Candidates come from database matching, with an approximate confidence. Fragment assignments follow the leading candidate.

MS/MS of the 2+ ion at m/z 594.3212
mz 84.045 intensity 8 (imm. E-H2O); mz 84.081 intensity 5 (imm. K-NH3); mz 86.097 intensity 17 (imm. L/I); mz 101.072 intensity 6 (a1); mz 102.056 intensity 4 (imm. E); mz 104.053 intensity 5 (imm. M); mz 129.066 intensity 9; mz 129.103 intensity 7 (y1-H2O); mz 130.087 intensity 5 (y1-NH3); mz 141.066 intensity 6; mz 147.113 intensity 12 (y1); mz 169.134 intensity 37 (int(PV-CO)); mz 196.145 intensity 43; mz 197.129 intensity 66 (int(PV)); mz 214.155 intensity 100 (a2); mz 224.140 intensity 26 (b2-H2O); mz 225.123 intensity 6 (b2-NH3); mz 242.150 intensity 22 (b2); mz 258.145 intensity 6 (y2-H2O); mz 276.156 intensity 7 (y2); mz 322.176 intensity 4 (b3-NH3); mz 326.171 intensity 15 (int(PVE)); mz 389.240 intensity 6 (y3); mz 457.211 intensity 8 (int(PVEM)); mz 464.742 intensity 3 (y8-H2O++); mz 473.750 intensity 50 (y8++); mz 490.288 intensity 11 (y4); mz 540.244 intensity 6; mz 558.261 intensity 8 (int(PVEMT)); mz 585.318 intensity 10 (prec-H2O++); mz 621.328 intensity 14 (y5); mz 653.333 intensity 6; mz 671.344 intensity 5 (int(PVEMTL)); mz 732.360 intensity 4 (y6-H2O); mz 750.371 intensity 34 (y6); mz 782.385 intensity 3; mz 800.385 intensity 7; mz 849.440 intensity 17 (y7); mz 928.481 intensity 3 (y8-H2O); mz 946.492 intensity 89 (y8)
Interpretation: QLPVEMTLEK
Reliability: high
Matched intensity: 89%
Backbone bonds with an ion: 8 of 9
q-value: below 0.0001
Neutral mass: 1186.628 Da

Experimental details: Taxonomy: Photorhabdus laumondii. Enzymatic digestion was performed using trypsin. Run on Q Exactive.